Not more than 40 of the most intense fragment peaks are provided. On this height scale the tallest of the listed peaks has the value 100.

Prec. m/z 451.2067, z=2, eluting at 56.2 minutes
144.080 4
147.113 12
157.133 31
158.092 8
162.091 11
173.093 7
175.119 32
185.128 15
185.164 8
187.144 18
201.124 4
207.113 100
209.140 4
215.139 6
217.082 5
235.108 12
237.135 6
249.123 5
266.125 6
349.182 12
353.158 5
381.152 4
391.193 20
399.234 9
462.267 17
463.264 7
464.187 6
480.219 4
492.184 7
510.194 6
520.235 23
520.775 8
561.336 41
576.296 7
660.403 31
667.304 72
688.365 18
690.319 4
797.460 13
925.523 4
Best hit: SFFESER
Estimated probability: 0.95
Mods: none | Formula: C40H56N10O14 | Theoretical neutral mass: 900.3977 Da | Mass error: +1.2 ppm | Cleavages seen: 4 of 6 | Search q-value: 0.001
Fragment matches: a2 (207.113) | y5 (667.304) | y1 (175.119) | y4 (520.235) | y3 (391.193) | b2 (235.108) | y1-NH3 (158.092) | int. ES (217.082)
Likely co-fragmented peptide: LAEDGAHVVISSR (3+), giving b2 (185.128) | y3 (349.182) | y4 (462.267) | y5 (561.336) | y6 (660.403) | y7 (797.460) | y9 (925.523)

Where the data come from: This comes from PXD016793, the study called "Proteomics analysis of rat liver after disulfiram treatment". Origin (species): Rattus norvegicus. Sample details: strain: Sprague-Dawley; material: liver; treatment: none (standard diet alone); dose: 0 mg/kg body weight; medium: standard diet; time: 12 weeks. Protease used: trypsin. The measurements used Q Exactive as the mass spectrometer and HCD for fragmentation.